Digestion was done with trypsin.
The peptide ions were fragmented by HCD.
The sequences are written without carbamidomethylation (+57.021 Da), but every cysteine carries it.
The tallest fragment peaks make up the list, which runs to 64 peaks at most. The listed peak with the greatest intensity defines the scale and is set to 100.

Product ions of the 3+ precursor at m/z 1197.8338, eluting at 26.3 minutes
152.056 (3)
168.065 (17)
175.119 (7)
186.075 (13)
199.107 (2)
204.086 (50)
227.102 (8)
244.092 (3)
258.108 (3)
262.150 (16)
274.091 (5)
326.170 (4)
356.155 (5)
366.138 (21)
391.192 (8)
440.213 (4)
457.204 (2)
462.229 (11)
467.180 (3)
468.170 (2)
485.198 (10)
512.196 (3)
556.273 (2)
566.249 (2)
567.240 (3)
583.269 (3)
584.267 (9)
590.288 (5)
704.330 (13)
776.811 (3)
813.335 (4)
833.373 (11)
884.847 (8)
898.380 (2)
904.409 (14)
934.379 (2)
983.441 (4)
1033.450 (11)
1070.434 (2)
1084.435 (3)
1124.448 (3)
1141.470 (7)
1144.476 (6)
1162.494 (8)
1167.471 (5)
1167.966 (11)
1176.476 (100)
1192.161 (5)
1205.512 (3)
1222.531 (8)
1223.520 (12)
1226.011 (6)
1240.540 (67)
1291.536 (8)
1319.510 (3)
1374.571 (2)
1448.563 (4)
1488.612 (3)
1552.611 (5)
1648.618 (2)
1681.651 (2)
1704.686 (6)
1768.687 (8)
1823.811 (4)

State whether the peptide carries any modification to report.
Yes. To report: oxidation on M23.

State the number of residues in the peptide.
It contains 34 residues.

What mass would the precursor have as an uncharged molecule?
From (m/z − 1.00728) × 3 we get 3590.480 Da.

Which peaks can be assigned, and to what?
- y(1), 175.119
- internal EP-CO, 199.107
- internal EP, 227.102
- internal NE, 244.092
- b(2), 258.108
- y(2), 262.150
- internal PEV, 326.170
- internal PSGN, 356.155
- y(3), 391.192
- internal PEVN, 440.213
- y(4), 462.229
- b(4)-NH3, 467.180
- internal PSGNE, 485.198
- b(5)-NH3, 566.249
- b(5), 583.269
- internal PSGNEV, 584.267
- y(5), 590.288
- y(6), 704.330
- y(13) 2+, 776.811
- y(7), 833.373
- y(15) 2+, 884.847
- b(9), 898.380
- y(8), 904.409
- y(16) 2+, 934.379
- y(9), 1033.450
- b(11), 1070.434
- y(19) 2+, 1084.435
- b(12)-NH3, 1124.448
- b(12), 1141.470
- y(10)-H2O, 1144.476
- y(10), 1162.494
- y(21)-H2O 2+, 1167.471
- y(21)-NH3 2+, 1167.966
- y(21) 2+, 1176.476
- precursor-NH3 3+, 1192.161
- b(13)-H2O, 1222.531
- b(13)-NH3, 1223.520
- y(22) 2+, 1226.011
- b(13), 1240.540
- y(11), 1291.536
- y(12)-CH4SO, 1374.571
- y(13)-CH4SO, 1488.612
- y(13), 1552.611
- y(14), 1681.651
- y(15)-CH4SO, 1704.686
- y(15), 1768.687
- b(19), 1823.811

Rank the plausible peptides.
QEPEVNGGSGDAVPSGNEVSENM(+15.99)EEEAENQAESR
Reliability: 99%

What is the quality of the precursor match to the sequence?
Taking 1197.8347 as the calculated m/z, the error equals -0.8 ppm.

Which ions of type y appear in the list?
y1, y2, y3, y4, y5, y6, y7, y8, y9, y10, y11, y13, y14, y15, y16, y19, y21 and y22.

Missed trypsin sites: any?
Zero missed sites.

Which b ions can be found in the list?
b2, b5, b9, b11, b12, b13 and b19.